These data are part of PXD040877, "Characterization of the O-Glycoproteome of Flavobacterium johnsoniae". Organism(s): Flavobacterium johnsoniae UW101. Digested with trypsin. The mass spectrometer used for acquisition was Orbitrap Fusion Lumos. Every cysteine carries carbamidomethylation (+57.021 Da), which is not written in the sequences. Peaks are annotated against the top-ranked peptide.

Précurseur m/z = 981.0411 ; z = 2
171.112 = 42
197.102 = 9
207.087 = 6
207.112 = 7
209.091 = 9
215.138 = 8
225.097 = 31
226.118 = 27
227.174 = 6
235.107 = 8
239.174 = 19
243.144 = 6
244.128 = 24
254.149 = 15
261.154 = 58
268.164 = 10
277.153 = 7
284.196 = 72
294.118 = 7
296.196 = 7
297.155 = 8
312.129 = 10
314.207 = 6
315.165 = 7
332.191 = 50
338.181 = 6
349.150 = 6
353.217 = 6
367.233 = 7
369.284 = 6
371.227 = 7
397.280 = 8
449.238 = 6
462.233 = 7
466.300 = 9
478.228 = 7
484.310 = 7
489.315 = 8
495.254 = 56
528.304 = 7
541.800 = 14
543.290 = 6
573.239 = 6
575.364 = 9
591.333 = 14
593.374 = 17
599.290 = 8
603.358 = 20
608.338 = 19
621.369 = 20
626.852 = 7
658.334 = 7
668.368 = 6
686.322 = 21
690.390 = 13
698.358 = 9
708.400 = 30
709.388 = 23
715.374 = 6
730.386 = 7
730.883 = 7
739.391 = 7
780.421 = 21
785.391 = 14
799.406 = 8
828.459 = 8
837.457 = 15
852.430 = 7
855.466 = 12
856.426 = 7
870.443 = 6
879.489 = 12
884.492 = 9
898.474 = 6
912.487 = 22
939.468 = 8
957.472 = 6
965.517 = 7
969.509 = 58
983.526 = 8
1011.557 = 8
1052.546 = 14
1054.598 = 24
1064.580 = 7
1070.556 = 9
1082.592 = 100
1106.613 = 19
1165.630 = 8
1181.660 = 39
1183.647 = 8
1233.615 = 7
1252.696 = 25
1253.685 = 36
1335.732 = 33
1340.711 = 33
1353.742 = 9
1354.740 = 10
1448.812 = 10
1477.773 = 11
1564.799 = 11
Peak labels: b2 at 171.112 | SH-CO internal at 197.102 | SH-H2O internal at 207.087 | SF-CO internal at 207.112 | TL internal at 215.138 | SH internal at 225.097 | LL internal at 227.174 | SF internal at 235.107 | y2-H2O at 243.144 | y2-NH3 at 244.128 | y2 at 261.154 | LY internal at 277.153 | b3 at 284.196 | SHS-H2O internal at 294.118 | LLS-H2O internal at 296.196 | SHS internal at 312.129 | LLS internal at 314.207 | y3-NH3 at 315.165 | y3 at 332.191 | LSH internal at 338.181 | YAN internal at 349.150 | a4 at 369.284 | b4 at 397.280 | ATLY internal at 449.238 | LYAN internal at 462.233 | b5-H2O at 466.300 | y4-NH3 at 478.228 | b5 at 484.310 | y4 at 495.254 | b11++ at 541.800 | b12++ at 591.333 | a6 at 593.374 | b6-H2O at 603.358 | y5 at 608.338 | b6 at 621.369 | b13++ at 626.852 | b14-H2O++ at 668.368 | b7-H2O at 690.390 | b7 at 708.400 | y6 at 709.388 | y14-H2O++ at 730.386 | y14-NH3++ at 730.883 | y14++ at 739.391 | y7 at 780.421 | b8-H2O at 837.457 | b8 at 855.466 | y8 at 879.489 | a9 at 884.492 | b9 at 912.487 | b10 at 969.509 | a11 at 1054.598 | b11-H2O at 1064.580 | b11 at 1082.592 | y11 at 1106.613 | b12 at 1181.660 | b13 at 1252.696 | y12 at 1253.685 | b14-H2O at 1335.732 | y13 at 1340.711 | b14 at 1353.742 | b14 iso1 at 1354.740 | b15-H2O at 1448.812 | y14 at 1477.773 | y15 at 1564.799
Suggested sequence: AVLLSHSFGGLVATLYANK - confident, 99%
Modifications: none
Calculated mass: 1960.0782 Da
Precursor mass error: -5.4 ppm
Explained intensity: 78%
Bonds covered: 16 of 18
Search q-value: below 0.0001
Organism: Flavobacterium johnsoniae
Observed mass: 1960.068 Da